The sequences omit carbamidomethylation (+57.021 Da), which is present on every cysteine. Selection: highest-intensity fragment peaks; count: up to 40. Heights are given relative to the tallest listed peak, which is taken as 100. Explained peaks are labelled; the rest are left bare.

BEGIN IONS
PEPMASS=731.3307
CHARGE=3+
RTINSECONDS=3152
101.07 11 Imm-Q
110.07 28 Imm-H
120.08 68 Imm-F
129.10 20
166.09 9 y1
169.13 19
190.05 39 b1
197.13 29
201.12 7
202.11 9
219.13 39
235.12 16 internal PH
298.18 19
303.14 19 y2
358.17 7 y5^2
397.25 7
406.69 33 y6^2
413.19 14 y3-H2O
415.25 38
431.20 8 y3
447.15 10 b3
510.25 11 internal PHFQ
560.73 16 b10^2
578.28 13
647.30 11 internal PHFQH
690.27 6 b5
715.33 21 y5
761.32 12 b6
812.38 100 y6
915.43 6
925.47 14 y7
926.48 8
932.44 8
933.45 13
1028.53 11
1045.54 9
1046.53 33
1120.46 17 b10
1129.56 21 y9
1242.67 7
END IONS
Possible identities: {"(+42.01)-M(+15.99)QEKDASSQGFLPHFQHF": "99%"}
PTMs: acetylation on the N-terminus and oxidation on M1 | Molecular formula: C98H138N26O30S | Monoisotopic mass: 2190.9793 Da | Precursor mass error: -4.1 ppm | Explained intensity: 62% | Bond coverage: 12 of 17 | Neutral mass: 2190.970 Da

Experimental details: Biological source: Homo sapiens. Peptide fragmentation: HCD.